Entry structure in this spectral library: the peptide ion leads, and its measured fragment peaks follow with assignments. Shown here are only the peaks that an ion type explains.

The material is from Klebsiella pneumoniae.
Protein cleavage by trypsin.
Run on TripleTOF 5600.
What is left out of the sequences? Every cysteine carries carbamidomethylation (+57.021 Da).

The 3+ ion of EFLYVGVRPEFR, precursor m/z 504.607
84.043	11	imm E-H2O
86.095	64	imm L/I
249.119	60	a(2)
259.104	25	b(2)-H2O
277.121	17	b(2)
305.158	23	y(2)-NH3
320.160	11	internal YVG
322.184	100	y(2)
372.198	12	b(3)-H2O
412.267	17	internal VGVR
430.740	29	y(7)++
480.274	31	y(8)++
548.288	42	y(4)
561.808	44	y(9)++
618.348	23	y(10)++
704.373	17	y(5)
843.451	59	y(7)-NH3
942.531	12	y(8)-NH3
1105.600	10	y(9)-NH3
Probability: 99%

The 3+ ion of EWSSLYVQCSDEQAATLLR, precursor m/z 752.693
84.044	35	imm E-H2O
86.098	46	imm L/I
101.072	15	imm Q
136.073	44	imm Y
159.092	18	imm W
175.118	39	y(1)
228.131	17	internal VQ
288.137	36	a(2)
288.201	24	y(2)
298.116	76	b(2)-H2O
373.134	15	internal DEQ
384.264	17	y(3)-NH3
385.156	18	b(3)-H2O
401.281	20	y(3)
502.325	32	y(4)
573.370	68	y(5)
644.411	100	y(6)
772.473	32	y(7)
883.499	20	y(8)-H2O
901.515	24	y(8)
1016.554	22	y(9)
1103.565	41	y(10)
1263.599	20	y(11)
Probability: 99%